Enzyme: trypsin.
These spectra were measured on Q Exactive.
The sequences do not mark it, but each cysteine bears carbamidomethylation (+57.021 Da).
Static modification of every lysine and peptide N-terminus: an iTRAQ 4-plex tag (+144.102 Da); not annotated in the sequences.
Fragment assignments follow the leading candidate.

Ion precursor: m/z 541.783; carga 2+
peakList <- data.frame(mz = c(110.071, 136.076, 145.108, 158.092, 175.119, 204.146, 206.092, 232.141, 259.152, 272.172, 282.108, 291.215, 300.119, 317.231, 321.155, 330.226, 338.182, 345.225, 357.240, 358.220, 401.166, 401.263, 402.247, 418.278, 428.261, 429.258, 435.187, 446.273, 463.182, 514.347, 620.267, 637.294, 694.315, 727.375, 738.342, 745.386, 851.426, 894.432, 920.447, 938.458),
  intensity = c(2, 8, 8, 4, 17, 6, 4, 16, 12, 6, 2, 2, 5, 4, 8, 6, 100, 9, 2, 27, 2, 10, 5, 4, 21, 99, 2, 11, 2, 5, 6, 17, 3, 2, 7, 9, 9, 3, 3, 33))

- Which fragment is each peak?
  y1 (175.12) | y2 (338.18) | y5 (637.29) | y6 (738.34) | y7 (851.43) | b1 (232.14) | b2 (345.23) | b3 (446.27) | b6 (745.39) | y1-NH3 (158.09) | y2-NH3 (321.16) | y5-NH3 (620.27) | b3-H2O (428.26) | b6-H2O (727.38) | a1 (204.15) | a2 (317.23) | a3 (418.28) | internal-PSD-H2O (282.11) | internal-PSD (300.12) | internal-TPSD (401.17) | internal-PSDY (463.18) | Imm-Y (136.08) | cleaved tag (145.11)

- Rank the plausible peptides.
  SLTPSDYR (99%)